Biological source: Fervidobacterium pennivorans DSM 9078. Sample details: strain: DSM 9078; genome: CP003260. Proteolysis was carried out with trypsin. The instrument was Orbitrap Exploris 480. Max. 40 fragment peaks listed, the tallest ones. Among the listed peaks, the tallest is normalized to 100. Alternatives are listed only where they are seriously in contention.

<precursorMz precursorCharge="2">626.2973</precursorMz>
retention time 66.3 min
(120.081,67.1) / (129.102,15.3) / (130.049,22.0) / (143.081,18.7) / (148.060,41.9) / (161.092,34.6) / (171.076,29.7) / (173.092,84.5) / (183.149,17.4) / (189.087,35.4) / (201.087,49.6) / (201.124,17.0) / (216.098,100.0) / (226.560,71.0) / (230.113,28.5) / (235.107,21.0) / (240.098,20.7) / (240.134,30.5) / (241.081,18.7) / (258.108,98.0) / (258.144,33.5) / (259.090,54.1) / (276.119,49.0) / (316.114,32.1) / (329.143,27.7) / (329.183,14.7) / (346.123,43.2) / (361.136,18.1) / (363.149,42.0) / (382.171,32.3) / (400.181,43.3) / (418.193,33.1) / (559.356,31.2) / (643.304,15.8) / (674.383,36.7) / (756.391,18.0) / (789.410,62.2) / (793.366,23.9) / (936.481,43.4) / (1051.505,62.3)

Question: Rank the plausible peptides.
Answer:
  AEDFDDSLRIA (prob. 0.99)

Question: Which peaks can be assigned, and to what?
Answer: 559.356 = y5, 674.383 = y6, 789.410 = y7, 936.481 = y8, 1051.505 = y9, 201.087 = b2, 316.114 = b3, 329.183 = y6-NH3 2+, 173.092 = a2, 120.081 = Imm-F

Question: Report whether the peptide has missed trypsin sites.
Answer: 1 left uncut: after R9.

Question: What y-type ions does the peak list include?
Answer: y5, y6, y7, y8 and y9.